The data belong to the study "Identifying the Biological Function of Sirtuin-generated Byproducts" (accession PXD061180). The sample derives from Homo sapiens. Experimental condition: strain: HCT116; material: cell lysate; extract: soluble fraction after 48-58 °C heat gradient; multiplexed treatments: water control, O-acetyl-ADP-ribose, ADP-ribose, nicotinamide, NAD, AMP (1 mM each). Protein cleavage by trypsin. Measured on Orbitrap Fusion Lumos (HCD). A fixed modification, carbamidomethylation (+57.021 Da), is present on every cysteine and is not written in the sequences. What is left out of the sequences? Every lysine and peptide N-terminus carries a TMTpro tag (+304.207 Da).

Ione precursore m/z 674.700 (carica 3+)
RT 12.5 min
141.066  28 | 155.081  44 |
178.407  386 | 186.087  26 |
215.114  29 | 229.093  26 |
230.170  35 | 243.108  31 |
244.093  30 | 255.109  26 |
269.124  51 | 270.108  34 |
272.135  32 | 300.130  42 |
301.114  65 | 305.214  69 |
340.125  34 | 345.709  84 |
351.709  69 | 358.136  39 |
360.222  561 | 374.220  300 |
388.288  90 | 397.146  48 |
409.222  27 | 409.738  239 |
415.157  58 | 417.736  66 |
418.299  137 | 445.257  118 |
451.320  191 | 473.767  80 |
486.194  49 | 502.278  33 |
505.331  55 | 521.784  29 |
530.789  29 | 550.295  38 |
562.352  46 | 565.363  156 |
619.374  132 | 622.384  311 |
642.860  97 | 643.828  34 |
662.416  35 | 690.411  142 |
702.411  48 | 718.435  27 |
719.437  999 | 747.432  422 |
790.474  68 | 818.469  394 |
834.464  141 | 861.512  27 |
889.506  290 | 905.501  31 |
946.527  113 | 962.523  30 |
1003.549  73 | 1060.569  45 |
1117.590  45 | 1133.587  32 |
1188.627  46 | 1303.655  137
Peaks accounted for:
y1 +K 451.320
y2 +N 565.363
y3 +G 622.384
y4 +P 719.437
y4(2+) 360.222
y5 +D 834.464
y5(2+) 417.736
y6 +A 905.501
y7 +G 962.523
y10 +GGG 1133.587
b1 +L 418.299
b2 +S 505.331
b3 +G 562.352
b4 +G 619.374
b5 +A 690.411
b6 +G 747.432
b7 +A 818.469
b8 +A 889.506
b9 +G 946.527
b10 +G 1003.549
b11 +G 1060.569
b12 +G 1117.590
b13 +A 1188.627
b14 +D 1303.655
y4-17 702.411
y4-17(2+) 351.709
y5-17(2+) 409.222
a5 662.416
a7 790.474
a8 861.512
internal PG 155.081
internal GGA 186.087
internal GGGG 229.093
internal GGAG 243.108
internal GAD 244.093
internal PGN 269.124
internal DPG 270.108
internal GGAD 301.114
cleaved tag 305.214
Proposed sequence: LSGGAGAAGGGGADPGNK, secure
Modifications: only the fixed ones; Chemical formula: C72[13C]14H142N22[15N]4O29; Theoretical neutral mass: 2021.0787 Da; Matched intensity: 72%; Bonds covered: 17 of 17; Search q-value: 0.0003; Source protein: Transcriptional repressor protein YY1 (YY1, P25490); Position in protein: 186-203; Organism: Homo sapiens; Specificity: one end was not made by the enzyme